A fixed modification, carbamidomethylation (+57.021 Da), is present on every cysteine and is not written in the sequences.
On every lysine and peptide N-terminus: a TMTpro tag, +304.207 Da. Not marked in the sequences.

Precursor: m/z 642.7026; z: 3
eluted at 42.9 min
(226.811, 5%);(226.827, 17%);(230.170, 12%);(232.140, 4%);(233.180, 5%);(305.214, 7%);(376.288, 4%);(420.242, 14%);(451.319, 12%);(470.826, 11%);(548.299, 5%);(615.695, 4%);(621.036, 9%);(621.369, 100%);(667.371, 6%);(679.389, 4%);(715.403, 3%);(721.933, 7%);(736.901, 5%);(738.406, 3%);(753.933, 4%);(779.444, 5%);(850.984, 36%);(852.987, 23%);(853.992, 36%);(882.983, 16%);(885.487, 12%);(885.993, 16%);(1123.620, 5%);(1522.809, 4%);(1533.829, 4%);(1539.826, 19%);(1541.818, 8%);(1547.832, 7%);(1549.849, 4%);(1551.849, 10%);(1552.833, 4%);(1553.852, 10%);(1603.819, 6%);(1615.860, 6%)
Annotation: 451.319 [y1], 753.933 [y7++], 420.242 [b1], 548.299 [b2], 721.933 [y7-CH4SO++], 667.371 [a3], 621.369 [p-CH4SO+++], 305.214 [intact tag]
Assignment: DQFNSM[+15.9949]KK [high, 90%]
Chemical formula: C66[13C]21H143N15[15N]6O24S | Calculated mass: 1925.0862 Da | Precursor mass error: -0.1 ppm | Explained intensity: 33% | Backbone bonds with an ion: 3 of 7 | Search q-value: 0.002 | Precursor neutral mass: 1925.086 Da | Order not fixed by the main ion series: F3-K7

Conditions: Proteins were cut into peptides with trypsin. Spectra from Orbitrap Fusion Lumos.